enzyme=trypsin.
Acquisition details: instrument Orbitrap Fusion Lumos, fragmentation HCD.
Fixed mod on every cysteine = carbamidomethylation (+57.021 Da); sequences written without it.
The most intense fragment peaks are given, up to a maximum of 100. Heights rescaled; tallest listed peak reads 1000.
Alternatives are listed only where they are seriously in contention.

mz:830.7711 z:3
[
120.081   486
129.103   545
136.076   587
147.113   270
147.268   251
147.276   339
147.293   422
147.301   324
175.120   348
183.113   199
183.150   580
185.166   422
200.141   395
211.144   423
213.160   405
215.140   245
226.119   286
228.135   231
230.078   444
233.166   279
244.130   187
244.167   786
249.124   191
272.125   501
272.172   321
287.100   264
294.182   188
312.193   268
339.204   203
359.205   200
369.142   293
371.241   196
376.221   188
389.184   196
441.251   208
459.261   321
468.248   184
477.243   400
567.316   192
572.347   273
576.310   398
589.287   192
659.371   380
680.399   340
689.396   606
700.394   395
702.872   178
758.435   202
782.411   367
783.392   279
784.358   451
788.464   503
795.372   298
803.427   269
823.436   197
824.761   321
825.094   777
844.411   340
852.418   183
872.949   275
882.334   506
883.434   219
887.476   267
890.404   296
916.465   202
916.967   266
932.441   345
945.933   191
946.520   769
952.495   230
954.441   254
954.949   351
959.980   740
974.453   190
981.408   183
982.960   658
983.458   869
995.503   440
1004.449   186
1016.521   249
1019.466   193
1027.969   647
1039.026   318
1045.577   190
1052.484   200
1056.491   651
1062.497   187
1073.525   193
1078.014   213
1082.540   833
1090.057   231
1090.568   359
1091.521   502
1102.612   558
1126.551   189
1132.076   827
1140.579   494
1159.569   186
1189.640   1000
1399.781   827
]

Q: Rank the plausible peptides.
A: PLTFISSGCQPLSGVSTVCKPVR
How sure: 0.99
Runners-up: none close

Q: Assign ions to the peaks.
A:
120.081: imm F
175.120: y1
183.150: a2
211.144: b2
226.119: int(SGV-H2O)
244.130: int(SGV)
294.182: b3-H2O
312.193: b3
339.204: int(QPL)
371.241: y3
441.251: b4-H2O
459.261: b4
572.347: b5
659.371: b6
700.394: y13(2+)
758.435: y6
803.427: b8
824.761: parent-H2O(3+)
825.094: parent-NH3(3+)
872.949: y16(2+)
916.465: y17(2+)
916.967: y17(2+) M+1
946.520: y8
959.980: y18(2+)
1016.521: y19(2+)
1045.577: y9
1090.057: y20(2+)
1090.568: y20(2+) M+1
1091.521: b10
1102.612: y10
1132.076: y21-NH3(2+)
1140.579: y21(2+)
1189.640: y11
1399.781: y13